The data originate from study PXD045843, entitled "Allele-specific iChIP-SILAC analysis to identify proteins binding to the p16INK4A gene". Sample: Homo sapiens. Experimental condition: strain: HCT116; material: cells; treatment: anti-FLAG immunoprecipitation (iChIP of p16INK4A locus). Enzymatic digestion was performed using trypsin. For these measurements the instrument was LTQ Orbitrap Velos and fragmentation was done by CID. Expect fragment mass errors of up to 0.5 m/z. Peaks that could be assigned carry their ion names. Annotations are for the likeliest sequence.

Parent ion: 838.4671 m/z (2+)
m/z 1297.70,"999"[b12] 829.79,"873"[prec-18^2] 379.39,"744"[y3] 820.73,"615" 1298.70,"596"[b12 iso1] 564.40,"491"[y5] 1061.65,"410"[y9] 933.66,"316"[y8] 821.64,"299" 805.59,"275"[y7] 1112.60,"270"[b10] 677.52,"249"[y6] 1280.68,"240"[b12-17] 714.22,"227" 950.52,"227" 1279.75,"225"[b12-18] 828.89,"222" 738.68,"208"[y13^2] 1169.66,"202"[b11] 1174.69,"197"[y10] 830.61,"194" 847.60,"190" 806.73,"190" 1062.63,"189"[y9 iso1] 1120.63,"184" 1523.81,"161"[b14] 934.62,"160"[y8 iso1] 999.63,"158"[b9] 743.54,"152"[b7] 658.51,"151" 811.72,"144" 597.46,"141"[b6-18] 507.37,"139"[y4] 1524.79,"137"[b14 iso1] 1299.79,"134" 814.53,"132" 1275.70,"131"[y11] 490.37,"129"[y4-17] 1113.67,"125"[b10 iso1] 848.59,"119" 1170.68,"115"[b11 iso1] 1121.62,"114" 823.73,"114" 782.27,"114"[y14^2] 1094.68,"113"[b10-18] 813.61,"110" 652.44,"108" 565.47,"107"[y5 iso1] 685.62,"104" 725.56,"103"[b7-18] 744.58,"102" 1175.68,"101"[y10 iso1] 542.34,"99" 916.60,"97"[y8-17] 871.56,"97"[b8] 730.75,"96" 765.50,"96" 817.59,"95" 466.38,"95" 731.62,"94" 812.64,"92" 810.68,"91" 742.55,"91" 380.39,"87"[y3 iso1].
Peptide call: ISLSTLQQQLGQPEK(+6.02)
Chance of being right: 0.99
PTMs: a heavy SILAC label on K15; Mass error: -3.1 ppm; From protein: General transcription factor 3C polypeptide 3 (GTF3C3, Q9Y5Q9); Observed mass: 1674.920 Da; Residues whose order the peaks leave open: L3-S4, P13-E14